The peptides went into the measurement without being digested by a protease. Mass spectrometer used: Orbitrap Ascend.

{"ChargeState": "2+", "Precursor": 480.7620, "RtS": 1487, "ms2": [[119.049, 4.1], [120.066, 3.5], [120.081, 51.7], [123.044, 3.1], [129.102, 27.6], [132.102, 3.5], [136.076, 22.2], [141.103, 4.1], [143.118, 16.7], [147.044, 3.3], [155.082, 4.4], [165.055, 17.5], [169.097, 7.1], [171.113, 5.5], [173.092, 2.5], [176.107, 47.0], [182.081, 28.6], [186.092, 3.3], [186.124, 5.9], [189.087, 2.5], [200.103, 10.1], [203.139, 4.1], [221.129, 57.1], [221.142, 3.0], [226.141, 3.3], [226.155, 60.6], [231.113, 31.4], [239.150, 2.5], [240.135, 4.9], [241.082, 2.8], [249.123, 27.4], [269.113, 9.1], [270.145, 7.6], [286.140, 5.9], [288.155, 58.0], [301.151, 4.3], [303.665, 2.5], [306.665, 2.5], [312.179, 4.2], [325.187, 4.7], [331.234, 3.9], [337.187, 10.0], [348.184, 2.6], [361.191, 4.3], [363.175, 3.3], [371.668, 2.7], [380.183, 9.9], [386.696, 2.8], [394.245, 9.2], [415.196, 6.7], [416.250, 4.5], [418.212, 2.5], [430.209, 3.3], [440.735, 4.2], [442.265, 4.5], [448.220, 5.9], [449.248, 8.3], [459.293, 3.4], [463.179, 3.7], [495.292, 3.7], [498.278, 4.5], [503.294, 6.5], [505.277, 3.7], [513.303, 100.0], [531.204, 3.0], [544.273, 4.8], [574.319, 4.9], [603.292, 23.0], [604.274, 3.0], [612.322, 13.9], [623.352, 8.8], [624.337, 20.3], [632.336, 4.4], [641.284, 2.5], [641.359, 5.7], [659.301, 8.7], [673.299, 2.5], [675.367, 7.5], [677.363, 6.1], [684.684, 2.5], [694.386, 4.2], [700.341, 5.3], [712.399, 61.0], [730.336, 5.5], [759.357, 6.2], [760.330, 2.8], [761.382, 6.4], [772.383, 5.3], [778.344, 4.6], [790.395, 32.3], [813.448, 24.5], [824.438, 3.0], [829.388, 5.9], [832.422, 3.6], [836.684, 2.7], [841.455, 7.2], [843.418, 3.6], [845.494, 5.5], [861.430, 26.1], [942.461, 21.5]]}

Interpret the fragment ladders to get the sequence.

For precursor m/z 480.7620 and charge 2+: neutral mass 959.509 Da.

From the C-terminus, the y series, with water plus one proton (19.018) as its origin:
y1 120.066: +101.048 = T
y3 288.155: +168.089 = maybe A + P; order not shown
y4 416.250: +128.095 = K
y5 513.303: +97.053 = P
y6 641.359: +128.056 = Q
y7 712.399: +71.040 = A
y8 813.448: +101.049 = T
Gap between the last y ion and the whole peptide (MH+): 147.07 = F

b series (read from the N-terminus; start 1.007, a proton):
b2 249.123: +248.116 = maybe F + T; order not shown
b4 448.220: +199.097 = maybe A + Q; order not shown
b 841.455: +393.235 = a gap of unknown composition
Subtract the last b ion from the whole peptide (MH+, less water): 101.05 = T

These singly charged ions give only part of the sequence: FTAQPK[gap 168.089]T.

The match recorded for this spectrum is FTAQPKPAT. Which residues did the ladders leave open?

168.089 Da is PA, whose residues add up to 168.090.
Its calculated mass is 959.508 Da, and the precursor gives 959.509.

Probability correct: 99%
What each peak is:
120.066	y1
120.081	immonium F
141.103	int. PA-CO
169.097	int. PA
173.092	y2-H2O
200.103	int. AQ
221.129	a2
226.155	int. PK
231.113	b2-H2O
249.123	b2
270.145	y3-H2O
288.155	y3
301.151	int. TAQ
312.179	y6-H2O(2+)
337.187	b6(2+)
394.245	int. PKPA
416.250	y4
430.209	b4-H2O
448.220	b4
495.292	y5-H2O
513.303	y5
623.352	y6-H2O
624.337	y6-NH3
641.359	y6
694.386	y7-H2O
712.399	y7
813.448	y8
841.455	b8